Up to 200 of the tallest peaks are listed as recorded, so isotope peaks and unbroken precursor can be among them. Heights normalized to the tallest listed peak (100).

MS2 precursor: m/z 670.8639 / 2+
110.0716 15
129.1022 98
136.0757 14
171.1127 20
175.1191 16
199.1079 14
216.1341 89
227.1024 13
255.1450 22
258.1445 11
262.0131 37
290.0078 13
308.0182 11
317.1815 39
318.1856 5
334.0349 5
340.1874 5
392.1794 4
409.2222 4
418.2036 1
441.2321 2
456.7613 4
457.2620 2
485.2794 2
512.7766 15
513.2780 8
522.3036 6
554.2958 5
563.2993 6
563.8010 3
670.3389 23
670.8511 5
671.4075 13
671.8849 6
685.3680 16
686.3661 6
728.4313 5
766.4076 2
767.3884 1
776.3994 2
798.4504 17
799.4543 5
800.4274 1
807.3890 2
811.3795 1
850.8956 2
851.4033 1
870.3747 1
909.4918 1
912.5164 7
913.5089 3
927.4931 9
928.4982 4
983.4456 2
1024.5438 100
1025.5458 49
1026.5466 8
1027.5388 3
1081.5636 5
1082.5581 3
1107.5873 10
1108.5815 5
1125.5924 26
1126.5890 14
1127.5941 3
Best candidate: SKTPEIYLAYR
Posterior probability: 0.99
PTMs: none
Matched intensity: 61%
Cleavages seen: 8 of 10
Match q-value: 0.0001
Observed mass: 1339.713 Da
Order taken from the database: S1-K2, A9-Y10
Matched peaks: 175.1191 = y1 | 409.2222 = y3 | 522.3036 = y4 | 685.3680 = y5 | 798.4504 = y6 | 927.4931 = y7 | 1024.5438 = y8 | 512.7766 = y8++ | 1125.5924 = y9 | 563.2993 = y9++ | 216.1341 = b2 | 317.1815 = b3 | 1107.5873 = y9-H2O | 554.2958 = y9-H2O++ | 199.1079 = b2-NH3 | 227.1024 = internal PE | 340.1874 = internal PEI | 441.2321 = internal TPEI | 136.0757 = imm(Y) | 318.1856 = b3 13C | 513.2780 = y8++ 13C | 563.8010 = y9++ 13C | 686.3661 = y5 13C | 799.4543 = y6 13C | 928.4982 = y7 13C | 1025.5458 = y8 13C | 1026.5466 = y8 13C2 | 1108.5815 = y9-H2O 13C | 1126.5890 = y9 13C | 1127.5941 = y9 13C2

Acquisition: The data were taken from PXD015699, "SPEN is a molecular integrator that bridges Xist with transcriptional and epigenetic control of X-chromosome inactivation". The sample analysed here came from Mus musculus. Sample conditions: material: nuclear extract; extract: GFP-trap immunoprecipitate. Digested with trypsin. Instrument used: Q Exactive HF-X. Fragmentation used: HCD.